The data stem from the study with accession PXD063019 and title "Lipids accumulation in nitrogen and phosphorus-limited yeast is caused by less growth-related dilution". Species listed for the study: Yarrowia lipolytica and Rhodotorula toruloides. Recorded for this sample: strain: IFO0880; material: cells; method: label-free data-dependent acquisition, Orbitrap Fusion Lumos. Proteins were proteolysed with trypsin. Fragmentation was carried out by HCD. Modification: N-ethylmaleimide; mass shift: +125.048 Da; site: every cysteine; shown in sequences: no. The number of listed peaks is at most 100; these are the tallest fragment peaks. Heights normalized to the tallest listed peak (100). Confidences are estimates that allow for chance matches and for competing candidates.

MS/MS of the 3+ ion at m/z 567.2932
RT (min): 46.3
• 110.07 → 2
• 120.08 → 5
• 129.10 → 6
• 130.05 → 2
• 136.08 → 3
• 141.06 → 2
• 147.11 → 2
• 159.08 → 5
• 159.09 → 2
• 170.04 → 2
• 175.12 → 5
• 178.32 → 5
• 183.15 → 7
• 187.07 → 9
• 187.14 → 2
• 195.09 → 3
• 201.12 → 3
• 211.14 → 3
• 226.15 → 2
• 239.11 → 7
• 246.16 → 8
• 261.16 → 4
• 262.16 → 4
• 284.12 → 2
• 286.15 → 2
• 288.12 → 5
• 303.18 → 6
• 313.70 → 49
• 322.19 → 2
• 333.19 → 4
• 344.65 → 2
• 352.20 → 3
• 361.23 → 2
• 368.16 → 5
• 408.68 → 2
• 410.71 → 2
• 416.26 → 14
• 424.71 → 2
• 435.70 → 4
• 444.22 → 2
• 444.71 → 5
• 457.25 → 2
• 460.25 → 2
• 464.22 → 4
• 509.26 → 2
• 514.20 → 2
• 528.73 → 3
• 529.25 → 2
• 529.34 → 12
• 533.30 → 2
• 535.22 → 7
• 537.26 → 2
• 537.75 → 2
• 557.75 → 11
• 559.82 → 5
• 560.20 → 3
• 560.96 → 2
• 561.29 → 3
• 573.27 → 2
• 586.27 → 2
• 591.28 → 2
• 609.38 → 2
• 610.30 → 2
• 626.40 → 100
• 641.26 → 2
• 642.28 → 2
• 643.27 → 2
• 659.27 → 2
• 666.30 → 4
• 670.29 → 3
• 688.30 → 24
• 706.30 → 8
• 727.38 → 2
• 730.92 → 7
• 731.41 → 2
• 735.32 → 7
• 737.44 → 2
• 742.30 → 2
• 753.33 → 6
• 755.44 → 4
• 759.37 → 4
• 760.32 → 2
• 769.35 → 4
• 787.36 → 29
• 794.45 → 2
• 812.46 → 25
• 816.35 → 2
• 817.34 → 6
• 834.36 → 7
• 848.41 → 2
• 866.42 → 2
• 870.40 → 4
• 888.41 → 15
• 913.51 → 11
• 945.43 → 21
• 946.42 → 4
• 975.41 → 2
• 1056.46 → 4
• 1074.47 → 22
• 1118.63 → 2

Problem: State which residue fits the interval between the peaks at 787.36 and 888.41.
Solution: The peaks are 101.05 apart, matching threonine (T) with residue mass 101.05.

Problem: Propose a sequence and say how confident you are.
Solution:
1) KPMTDDVTGEPLIQR	99%

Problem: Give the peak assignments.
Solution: internal TG-H2O 141.06, internal TG 159.08, y1 175.12, internal PL-CO 183.15, internal GE 187.07, internal VT 201.12, internal PL 211.14, b2 226.15, internal GEP 284.12, y2-NH3 286.15, internal TGE 288.12, y2 303.18, y5²⁺ 313.70, b6²⁺ 344.65, y3 416.26, b8-H2O²⁺ 435.70, b8²⁺ 444.71, b9-H2O²⁺ 464.22, b10-H2O²⁺ 528.73, y4 529.34, internal PMTDD 560.20, prec-H2O³⁺ 561.29, b5 573.27, b11²⁺ 586.27, y5 626.40, internal PMTDDV 659.27, b6 688.30, y6 755.44, a7 759.37, b7-H2O 769.35, b7 787.36, y7-H2O 794.45, y7 812.46, b8-H2O 870.40, b8 888.41, y8 913.51, b9 945.43, b10-H2O 1056.46, b10 1074.47

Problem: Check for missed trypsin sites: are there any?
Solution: No, none.

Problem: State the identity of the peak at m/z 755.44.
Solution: m/z 755.44 is y6: the last 6 residues (EPLIQR), charge 1+.

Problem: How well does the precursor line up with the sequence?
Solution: Taking 567.2943 as the calculated m/z, the error equals -1.9 ppm.